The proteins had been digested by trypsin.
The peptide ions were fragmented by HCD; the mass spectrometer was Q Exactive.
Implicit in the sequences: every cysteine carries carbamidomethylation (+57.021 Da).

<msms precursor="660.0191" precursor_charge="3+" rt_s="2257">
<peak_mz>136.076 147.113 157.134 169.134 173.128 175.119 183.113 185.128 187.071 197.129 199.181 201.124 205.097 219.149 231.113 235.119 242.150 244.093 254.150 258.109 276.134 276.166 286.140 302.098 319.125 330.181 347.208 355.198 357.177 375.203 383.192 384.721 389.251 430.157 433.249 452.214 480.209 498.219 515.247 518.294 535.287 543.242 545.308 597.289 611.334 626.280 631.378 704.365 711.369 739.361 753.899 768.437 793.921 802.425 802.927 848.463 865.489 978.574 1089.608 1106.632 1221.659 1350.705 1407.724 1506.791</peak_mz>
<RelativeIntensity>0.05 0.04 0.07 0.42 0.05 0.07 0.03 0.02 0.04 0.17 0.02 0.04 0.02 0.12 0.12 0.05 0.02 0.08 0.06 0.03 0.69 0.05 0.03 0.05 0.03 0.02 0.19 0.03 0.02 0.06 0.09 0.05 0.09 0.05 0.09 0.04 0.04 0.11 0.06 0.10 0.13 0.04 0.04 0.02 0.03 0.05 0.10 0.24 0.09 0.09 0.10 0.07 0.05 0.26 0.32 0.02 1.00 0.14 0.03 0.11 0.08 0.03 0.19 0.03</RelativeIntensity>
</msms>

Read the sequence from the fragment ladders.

The 3+ precursor at m/z 660.0191 corresponds to a neutral mass of 1977.035 Da.

Stepping through the y ions from the C-terminus, beginning from water plus a proton (19.018):
y1 175.119: +156.101 = R
y2 276.166: +101.047 = T
y3 389.251: +113.085 = L/I
y4 518.294: +129.043 = E
y5 631.378: +113.084 = L/I
y6 768.437: +137.059 = H
y7 865.489: +97.052 = P
y8 978.574: +113.085 = L/I
y9 1106.632: +128.058 = Q
y10 1221.659: +115.027 = D
y11 1350.705: +129.046 = E
y12 1407.724: +57.019 = G
y13 1506.791: +99.067 = V
Beyond the last y ion, up to the whole peptide (MH+): 471.25 = a gap (residues unknown)

Starting from a proton (1.007), the b series reads from the N-terminus:
b(n) 276.134: +275.127 = a gap consistent with F + Q, or K + M(+15.99)
b(n) 375.203: +99.069 = V

b 375.203 plus y 1506.791 differs from the neutral mass plus two protons by 97.06 = P

So far the sequence reads [275.127 Da]VPVGEDQLPHLELTR, with masses in place of the unread parts. L stands for leucine or isoleucine, which have the same mass.

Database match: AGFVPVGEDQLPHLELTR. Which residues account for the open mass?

AGF accounts for the 275.127 gap (calc. 275.127).
The whole peptide comes to 1977.032 Da, against 1977.035 measured.

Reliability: almost certain
Ion assignments: 175.119 -> y1; 276.166 -> y2; 389.251 -> y3; 518.294 -> y4; 631.378 -> y5; 768.437 -> y6; 384.721 -> y6^2; 865.489 -> y7; 433.249 -> y7^2; 978.574 -> y8; 1106.632 -> y9; 1221.659 -> y10; 611.334 -> y10^2; 1350.705 -> y11; 1407.724 -> y12; 704.365 -> y12^2; 1506.791 -> y13; 753.899 -> y13^2; 802.425 -> y14^2; 276.134 -> b3; 375.203 -> b4; 848.463 -> y7-17; 1089.608 -> y9-17; 545.308 -> y9-17^2; 347.208 -> a4; 169.134 -> int(VP-28); 187.071 -> int(GE); 197.129 -> int(VP); 205.097 -> int(GF); 235.119 -> int(PH); 242.150 -> int(QL); 244.093 -> int(DQ); 254.150 -> int(PVG); 286.140 -> int(VGE); 302.098 -> int(GED); 357.177 -> int(DQL); 383.192 -> int(PVGE); 430.157 -> int(GEDQ); 498.219 -> int(PVGED); 626.280 -> int(PVGEDQ); 802.927 -> y14^2 isotope